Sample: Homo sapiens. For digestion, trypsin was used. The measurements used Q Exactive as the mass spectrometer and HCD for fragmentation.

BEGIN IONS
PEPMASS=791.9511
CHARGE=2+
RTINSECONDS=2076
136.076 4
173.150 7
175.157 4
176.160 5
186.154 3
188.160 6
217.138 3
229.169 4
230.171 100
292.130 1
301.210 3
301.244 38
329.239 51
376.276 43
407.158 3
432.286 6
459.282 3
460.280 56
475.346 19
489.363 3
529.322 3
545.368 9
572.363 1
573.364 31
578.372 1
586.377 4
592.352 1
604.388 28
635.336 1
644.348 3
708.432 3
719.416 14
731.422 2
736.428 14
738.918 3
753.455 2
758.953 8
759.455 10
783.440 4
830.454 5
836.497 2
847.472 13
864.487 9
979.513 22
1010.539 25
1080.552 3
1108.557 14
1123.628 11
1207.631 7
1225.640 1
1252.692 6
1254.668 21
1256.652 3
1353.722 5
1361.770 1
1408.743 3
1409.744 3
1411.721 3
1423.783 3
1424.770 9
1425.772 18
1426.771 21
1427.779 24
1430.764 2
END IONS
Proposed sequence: (tmt)-VMIYQDEVK(tmt)
Est. probability: 99%
Formula: C66[13C]8H121N13[15N]2O20S
Share of listed intensity explained: 75%
Cleavages seen: 8 of 8
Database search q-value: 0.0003
From protein: Caveolae-associated protein 1 (CAVIN1, Q6NZI2)
Protein positions: 153-161
Organism: Homo sapiens
Residues the ladder does not order: none
Explained peaks: 230.17 intact tag | 460.28 b2 | 329.24 b1 | 376.28 y1 | 301.24 a1 | 573.36 b3 | 604.39 y3 | 1010.54 y6 | 979.51 b6 | 1254.67 y8 | 475.35 y2 | 736.43 b4 | 1108.56 b7 | 719.42 y4 | 847.47 y5 | 1123.63 y7 | 545.37 a3 | 864.49 b5 | 1207.63 b8 | 432.29 a2 | 830.45 y5-NH3 | 586.38 y3-H2O | 783.44 p-NH3++ | 136.08 immonium Y | 708.43 a4 | 407.16 int(YQD) | 836.50 a5 | 292.13 int(YQ)